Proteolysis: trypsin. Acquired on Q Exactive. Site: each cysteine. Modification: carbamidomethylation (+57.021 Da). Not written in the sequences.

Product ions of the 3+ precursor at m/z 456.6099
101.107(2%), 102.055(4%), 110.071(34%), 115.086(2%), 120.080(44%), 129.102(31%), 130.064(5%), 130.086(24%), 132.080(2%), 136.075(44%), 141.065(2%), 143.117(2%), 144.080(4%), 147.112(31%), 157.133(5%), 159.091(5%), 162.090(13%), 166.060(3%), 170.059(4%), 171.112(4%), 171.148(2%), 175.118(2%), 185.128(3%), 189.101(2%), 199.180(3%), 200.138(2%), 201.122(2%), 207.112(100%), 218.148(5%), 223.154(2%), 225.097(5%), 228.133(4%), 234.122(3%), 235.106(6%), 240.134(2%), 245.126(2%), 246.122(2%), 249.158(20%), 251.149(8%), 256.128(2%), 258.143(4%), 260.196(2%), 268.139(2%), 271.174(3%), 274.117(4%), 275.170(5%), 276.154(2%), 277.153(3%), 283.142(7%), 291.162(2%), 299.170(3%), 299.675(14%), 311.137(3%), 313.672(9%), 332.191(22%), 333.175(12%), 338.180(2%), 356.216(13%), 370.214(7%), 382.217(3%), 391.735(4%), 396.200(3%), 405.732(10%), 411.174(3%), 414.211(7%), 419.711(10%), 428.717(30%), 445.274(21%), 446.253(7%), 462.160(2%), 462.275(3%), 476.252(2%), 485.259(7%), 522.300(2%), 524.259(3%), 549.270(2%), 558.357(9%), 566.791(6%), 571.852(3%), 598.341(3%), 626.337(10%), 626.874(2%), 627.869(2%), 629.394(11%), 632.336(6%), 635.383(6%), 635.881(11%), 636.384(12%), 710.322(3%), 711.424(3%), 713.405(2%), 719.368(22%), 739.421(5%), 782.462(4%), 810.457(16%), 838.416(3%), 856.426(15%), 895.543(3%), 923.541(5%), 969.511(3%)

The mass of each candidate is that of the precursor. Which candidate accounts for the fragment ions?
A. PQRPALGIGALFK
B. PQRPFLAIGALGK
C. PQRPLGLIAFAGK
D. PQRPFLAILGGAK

D. Matches among the b and y ions: 5 for A, 15 for B, 6 for C and 18 for D.

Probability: 99%
Matched peaks: 147.112 (y1); 218.148 (y2); 275.170 (y3); 332.191 (y4); 445.274 (y5); 558.357 (y6); 629.394 (y7); 571.852 (y11++); 635.881 (y12++); 382.217 (b3); 626.337 (b5); 313.672 (b5++); 739.421 (b6); 370.214 (b6++); 810.457 (b7); 405.732 (b7++); 923.541 (b8); 462.275 (b8++); 129.102 (y1-H2O); 130.086 (y1-NH3); 200.138 (y2-H2O); 201.122 (y2-NH3); 258.143 (y3-NH3); 598.341 (a5); 711.424 (a6); 782.462 (a7); 895.543 (a8); 228.133 (int(LGG)); 299.170 (int(LGGA)); 101.107 (imm. K); 120.080 (imm. F); 636.384 (y12++ 13C)